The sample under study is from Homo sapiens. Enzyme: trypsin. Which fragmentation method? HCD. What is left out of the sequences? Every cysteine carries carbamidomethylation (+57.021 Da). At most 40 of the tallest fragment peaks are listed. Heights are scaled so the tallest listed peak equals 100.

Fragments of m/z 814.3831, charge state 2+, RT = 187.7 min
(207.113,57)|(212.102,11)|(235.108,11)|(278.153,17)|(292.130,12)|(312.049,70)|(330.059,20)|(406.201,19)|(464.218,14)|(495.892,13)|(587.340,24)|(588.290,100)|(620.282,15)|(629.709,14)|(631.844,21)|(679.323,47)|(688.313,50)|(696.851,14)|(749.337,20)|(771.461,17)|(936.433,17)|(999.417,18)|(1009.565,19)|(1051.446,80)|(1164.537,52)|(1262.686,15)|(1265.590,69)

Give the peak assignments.
- 207.113: a2
- 235.108: b2
- 278.153: y2
- 464.218: b4
- 679.323: y5
- 688.313: y11-H2O(2+)
- 936.433: y7
- 1051.446: y8
- 1164.537: y9
- 1265.590: y10

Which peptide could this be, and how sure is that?
SFQTLDQECIQMK
Match confidence: 99%
Next best: nothing close

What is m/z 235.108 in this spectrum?
The peak at m/z 235.108 belongs to b2, i.e. the first 2 residues (SF), charge 1+.

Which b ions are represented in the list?
b2 and b4.

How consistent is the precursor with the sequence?
Calculated m/z: 814.3764; error: +8.3 ppm.